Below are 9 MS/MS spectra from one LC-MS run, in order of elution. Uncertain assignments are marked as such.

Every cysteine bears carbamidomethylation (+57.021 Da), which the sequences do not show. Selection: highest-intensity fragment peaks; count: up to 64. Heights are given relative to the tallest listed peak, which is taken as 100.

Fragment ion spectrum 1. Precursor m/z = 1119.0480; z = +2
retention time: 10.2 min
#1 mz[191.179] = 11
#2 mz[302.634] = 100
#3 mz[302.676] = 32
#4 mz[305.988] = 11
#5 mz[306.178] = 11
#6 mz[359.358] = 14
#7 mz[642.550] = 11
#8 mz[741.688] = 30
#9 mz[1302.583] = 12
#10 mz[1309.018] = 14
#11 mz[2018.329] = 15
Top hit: SHFCSVASEPLSSSPSKKSSK
Reliability: 0.30
Observed mass: 2236.081 Da
Fragment annotation:
- 1302.583: b12

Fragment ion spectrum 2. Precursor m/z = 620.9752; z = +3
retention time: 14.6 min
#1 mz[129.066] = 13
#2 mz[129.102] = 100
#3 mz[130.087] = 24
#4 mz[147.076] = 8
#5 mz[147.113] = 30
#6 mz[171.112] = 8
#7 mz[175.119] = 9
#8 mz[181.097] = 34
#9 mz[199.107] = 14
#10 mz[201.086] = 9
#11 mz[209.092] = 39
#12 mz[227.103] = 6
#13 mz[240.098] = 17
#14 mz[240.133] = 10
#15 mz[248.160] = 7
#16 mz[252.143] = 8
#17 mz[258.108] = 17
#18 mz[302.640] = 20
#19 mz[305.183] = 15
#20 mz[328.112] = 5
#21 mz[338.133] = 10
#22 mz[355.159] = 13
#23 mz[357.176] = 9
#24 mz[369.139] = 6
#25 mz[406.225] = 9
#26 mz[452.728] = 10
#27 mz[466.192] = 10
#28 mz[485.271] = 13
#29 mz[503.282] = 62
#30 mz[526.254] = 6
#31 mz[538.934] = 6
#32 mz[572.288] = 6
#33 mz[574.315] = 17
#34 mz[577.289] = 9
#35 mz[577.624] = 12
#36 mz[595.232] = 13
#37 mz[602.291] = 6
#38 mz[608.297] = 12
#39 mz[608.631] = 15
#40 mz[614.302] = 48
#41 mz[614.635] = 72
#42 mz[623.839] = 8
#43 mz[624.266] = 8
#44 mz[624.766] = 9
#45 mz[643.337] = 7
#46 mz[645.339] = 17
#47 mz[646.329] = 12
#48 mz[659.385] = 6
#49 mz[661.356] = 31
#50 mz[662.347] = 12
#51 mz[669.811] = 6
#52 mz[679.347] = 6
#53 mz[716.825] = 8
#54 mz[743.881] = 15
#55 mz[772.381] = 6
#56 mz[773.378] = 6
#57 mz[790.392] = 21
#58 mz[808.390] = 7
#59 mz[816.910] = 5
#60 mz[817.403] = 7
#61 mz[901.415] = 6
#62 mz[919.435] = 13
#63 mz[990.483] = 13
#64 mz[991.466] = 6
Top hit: unidentified
Observed mass: 1859.904 Da

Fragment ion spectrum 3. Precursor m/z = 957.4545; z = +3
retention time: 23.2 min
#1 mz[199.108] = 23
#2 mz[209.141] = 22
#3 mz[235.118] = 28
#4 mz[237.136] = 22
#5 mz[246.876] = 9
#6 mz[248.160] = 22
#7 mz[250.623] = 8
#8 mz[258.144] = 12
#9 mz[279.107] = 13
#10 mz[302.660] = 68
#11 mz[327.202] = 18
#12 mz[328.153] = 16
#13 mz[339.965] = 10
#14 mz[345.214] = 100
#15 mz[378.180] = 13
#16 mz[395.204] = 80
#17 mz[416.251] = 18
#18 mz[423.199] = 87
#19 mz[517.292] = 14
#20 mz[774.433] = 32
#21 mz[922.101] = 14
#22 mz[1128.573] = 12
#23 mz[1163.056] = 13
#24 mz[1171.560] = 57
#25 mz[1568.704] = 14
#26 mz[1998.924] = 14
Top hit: no peptide assigned
Observed mass: 2869.342 Da

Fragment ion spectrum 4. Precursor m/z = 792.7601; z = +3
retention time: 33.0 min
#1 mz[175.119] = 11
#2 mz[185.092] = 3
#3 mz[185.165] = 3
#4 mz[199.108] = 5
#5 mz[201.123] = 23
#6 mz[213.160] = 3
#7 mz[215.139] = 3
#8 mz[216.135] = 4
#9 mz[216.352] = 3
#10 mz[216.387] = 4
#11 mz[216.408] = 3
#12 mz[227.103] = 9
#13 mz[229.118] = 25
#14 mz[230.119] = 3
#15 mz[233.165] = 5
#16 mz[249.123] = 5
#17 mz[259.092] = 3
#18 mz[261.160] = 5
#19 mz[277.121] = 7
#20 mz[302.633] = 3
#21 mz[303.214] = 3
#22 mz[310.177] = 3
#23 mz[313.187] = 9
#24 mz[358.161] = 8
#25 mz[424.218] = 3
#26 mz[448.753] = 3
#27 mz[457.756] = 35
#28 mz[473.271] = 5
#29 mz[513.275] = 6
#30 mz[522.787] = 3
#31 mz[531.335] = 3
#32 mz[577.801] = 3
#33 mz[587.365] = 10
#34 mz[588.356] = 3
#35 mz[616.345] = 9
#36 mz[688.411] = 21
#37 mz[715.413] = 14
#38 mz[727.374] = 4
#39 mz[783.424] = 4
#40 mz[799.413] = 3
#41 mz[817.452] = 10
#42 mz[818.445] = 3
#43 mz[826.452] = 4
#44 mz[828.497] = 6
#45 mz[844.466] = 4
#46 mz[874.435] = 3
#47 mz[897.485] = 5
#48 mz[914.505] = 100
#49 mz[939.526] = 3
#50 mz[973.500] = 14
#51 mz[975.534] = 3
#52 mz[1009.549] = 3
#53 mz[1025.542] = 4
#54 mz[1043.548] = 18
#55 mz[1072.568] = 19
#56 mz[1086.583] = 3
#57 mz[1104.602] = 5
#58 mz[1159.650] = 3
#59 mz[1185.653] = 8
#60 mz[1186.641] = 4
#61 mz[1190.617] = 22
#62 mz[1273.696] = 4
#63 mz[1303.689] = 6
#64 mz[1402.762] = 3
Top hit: none found
Observed mass: 2375.258 Da

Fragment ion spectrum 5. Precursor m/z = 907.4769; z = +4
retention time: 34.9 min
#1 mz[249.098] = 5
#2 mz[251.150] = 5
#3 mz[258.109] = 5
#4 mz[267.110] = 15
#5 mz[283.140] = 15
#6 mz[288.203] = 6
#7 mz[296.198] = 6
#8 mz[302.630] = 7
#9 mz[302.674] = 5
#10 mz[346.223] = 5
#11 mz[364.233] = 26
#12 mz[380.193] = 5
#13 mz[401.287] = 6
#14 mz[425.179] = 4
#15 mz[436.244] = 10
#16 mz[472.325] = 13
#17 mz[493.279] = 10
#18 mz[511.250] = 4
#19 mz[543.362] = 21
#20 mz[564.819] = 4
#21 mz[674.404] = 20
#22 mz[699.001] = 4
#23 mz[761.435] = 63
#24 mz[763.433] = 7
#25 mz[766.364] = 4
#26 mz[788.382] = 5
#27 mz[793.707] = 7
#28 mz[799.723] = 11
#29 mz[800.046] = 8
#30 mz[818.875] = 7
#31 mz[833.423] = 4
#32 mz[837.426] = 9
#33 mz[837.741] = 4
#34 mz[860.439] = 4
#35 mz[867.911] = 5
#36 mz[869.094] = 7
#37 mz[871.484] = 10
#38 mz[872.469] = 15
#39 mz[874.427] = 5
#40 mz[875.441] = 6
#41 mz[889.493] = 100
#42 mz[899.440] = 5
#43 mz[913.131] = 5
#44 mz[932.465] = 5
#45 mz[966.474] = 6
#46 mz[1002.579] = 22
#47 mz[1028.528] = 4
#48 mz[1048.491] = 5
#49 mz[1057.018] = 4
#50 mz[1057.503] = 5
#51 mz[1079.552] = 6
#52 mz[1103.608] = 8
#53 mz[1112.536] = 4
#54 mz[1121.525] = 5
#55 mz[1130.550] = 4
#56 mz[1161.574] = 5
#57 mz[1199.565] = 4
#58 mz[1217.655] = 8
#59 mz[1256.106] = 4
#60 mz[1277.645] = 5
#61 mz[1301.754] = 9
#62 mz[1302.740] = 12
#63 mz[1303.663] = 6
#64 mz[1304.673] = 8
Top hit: no peptide assigned
Observed mass: 3625.878 Da

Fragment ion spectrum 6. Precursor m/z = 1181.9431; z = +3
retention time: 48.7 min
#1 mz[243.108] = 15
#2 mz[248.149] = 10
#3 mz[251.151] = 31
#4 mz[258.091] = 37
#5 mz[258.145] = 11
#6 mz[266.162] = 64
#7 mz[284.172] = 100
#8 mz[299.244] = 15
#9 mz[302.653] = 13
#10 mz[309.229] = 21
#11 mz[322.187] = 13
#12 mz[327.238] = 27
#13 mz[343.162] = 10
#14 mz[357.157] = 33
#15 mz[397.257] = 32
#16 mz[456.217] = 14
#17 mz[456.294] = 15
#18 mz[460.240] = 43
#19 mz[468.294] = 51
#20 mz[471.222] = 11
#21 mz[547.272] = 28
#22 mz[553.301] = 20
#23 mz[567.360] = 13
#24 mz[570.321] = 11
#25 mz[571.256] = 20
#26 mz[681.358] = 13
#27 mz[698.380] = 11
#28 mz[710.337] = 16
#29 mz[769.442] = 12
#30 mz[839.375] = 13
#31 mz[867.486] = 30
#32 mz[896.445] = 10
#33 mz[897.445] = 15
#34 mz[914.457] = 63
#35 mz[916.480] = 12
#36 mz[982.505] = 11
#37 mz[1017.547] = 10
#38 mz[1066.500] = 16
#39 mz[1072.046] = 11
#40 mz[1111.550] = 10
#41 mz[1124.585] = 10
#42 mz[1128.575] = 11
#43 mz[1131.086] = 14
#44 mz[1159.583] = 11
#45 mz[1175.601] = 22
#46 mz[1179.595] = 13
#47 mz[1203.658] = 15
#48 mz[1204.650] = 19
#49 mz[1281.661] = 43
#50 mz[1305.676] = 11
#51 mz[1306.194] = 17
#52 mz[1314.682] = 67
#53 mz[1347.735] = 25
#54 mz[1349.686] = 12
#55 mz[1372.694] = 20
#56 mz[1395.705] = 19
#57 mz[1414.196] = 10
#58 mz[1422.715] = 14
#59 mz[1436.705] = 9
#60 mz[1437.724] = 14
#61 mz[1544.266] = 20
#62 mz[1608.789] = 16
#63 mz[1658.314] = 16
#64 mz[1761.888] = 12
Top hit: unknown
Observed mass: 3542.807 Da

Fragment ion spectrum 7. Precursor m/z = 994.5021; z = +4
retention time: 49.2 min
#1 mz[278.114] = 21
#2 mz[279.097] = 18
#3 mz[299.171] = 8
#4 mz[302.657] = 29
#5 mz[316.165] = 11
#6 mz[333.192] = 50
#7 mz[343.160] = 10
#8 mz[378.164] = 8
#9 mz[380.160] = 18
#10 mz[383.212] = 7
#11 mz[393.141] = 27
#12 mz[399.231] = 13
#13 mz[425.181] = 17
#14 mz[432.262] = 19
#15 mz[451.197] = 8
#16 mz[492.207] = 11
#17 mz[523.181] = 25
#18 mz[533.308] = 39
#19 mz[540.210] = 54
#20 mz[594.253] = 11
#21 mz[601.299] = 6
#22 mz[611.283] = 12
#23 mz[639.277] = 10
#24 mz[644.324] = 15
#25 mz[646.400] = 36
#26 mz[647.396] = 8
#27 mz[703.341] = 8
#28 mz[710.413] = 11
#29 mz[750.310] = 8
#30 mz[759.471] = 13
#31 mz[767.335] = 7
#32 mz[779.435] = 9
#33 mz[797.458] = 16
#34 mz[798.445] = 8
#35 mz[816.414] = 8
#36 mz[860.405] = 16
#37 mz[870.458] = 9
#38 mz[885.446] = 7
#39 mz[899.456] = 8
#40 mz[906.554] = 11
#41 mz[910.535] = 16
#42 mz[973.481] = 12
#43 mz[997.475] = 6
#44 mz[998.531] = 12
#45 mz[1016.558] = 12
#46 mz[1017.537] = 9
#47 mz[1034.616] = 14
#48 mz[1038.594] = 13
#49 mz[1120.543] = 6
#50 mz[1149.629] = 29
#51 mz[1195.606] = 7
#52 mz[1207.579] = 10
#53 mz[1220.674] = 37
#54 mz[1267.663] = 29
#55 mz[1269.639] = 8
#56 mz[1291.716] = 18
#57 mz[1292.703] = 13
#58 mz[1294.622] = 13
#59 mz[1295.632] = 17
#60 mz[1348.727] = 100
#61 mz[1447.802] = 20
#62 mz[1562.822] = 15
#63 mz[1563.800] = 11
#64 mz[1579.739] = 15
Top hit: unassigned
Observed mass: 3973.979 Da

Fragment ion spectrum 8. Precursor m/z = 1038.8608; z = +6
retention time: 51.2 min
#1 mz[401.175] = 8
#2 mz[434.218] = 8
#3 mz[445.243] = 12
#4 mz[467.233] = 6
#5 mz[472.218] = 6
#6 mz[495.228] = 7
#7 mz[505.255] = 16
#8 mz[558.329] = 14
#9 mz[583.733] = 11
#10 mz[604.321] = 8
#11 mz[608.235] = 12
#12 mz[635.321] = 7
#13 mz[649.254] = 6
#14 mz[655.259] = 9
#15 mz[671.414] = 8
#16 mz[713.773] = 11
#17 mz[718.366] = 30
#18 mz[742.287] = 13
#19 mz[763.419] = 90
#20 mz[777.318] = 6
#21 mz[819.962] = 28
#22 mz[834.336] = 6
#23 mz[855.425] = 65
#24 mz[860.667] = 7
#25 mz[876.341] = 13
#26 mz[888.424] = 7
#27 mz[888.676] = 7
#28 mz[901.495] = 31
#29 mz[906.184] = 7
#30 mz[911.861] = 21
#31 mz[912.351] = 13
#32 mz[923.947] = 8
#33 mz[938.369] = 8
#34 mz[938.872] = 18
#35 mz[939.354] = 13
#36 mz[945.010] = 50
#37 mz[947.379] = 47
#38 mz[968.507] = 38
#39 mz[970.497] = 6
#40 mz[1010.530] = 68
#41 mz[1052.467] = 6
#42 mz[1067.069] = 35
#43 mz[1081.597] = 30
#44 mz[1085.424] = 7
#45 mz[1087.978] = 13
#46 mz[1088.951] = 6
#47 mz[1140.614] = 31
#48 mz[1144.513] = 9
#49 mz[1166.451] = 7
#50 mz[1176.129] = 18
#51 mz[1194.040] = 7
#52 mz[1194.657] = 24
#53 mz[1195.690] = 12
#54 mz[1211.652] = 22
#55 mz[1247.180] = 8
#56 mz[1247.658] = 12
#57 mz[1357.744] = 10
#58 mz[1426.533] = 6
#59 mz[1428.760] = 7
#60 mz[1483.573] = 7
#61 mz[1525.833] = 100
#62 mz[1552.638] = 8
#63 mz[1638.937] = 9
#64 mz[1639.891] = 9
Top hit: no confident match
Observed mass: 6227.121 Da

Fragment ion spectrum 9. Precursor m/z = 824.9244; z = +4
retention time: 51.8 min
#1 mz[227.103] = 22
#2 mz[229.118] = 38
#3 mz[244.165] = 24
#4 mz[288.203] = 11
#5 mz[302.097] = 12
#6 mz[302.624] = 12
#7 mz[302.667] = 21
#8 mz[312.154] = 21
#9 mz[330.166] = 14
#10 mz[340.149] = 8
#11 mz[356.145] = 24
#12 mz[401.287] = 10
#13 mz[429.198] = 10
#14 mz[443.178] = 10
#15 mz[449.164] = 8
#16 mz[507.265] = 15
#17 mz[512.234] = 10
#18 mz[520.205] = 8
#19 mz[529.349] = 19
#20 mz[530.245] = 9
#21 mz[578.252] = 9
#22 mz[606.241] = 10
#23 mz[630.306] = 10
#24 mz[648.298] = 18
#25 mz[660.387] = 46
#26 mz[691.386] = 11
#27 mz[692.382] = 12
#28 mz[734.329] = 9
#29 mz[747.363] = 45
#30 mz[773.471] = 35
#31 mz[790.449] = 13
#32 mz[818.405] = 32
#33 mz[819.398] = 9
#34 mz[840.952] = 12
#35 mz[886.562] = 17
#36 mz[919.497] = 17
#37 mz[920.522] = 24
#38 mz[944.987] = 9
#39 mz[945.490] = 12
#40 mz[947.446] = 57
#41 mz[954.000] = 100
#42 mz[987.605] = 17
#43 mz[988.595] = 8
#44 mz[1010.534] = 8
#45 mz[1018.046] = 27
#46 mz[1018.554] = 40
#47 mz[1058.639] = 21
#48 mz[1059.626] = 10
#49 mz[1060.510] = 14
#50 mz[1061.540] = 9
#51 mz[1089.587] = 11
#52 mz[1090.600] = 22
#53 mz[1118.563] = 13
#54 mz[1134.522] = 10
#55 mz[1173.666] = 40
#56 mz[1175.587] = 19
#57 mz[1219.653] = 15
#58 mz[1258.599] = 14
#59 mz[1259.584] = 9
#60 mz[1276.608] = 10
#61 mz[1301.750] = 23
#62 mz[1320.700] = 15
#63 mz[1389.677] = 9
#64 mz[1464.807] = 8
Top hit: no confident match
Observed mass: 3295.668 Da

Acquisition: The sample originates from Echinococcus multilocularis. Sample conditions: material: metacestode vesicle tissue; method: nanoLC C18, Q Exactive, data-dependent label-free. The proteins were cleaved with trypsin. Ions fragmented via HCD.